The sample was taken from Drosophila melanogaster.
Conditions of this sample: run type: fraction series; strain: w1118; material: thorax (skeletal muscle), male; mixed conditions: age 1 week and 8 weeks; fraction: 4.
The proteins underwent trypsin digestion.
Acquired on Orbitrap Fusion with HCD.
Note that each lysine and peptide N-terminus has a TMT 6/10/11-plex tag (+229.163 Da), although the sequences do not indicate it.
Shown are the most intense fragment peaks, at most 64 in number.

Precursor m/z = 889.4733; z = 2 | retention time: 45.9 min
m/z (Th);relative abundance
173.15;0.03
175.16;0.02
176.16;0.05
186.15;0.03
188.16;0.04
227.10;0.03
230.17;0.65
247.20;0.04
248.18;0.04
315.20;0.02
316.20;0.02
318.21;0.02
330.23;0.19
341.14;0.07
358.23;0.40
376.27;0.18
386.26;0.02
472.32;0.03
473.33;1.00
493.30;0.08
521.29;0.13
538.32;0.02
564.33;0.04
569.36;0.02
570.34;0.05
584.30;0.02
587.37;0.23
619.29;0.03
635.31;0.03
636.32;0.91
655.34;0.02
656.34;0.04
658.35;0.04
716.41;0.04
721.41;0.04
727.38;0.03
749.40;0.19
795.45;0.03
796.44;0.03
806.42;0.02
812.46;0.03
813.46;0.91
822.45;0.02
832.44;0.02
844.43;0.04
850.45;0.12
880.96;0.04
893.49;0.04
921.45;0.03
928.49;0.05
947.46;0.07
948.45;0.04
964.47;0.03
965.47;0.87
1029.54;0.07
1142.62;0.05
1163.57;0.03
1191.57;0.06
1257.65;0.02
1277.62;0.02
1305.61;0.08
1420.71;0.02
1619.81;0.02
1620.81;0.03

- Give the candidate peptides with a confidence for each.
  QYDITDPENPK - near certain, 99%

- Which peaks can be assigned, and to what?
  227.10 -> internal PE, 230.17 -> intact tag, 330.23 -> a1, 341.14 -> internal PEN, 358.23 -> b1, 376.27 -> y1, 473.33 -> y2, 493.30 -> a2, 521.29 -> b2, 569.36 -> y3-18, 570.34 -> y3-17, 587.37 -> y3, 619.29 -> b3-17, 636.32 -> b3, 716.41 -> y4, 721.41 -> a4, 749.40 -> b4, 795.45 -> y5-18, 796.44 -> y5-17, 813.46 -> y5, 822.45 -> a5, 832.44 -> b5-18, 850.45 -> b5, 880.96 -> parent-17^2+, 928.49 -> y6, 947.46 -> b6-18, 948.45 -> b6-17, 965.47 -> b6, 1029.54 -> y7, 1142.62 -> y8, 1163.57 -> a8, 1191.57 -> b8, 1257.65 -> y9, 1277.62 -> a9, 1305.61 -> b9, 1420.71 -> y10

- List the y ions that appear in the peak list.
  y1, y2, y3, y4, y5, y6, y7, y8, y9 and y10.

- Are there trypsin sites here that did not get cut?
  The peptide contains none.

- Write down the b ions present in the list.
  b1, b2, b3, b4, b5, b6, b8 and b9.

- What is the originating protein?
  LP16180p (Q5U137), residues 351 to 361; the same sequence is also encoded elsewhere (other genes: 2).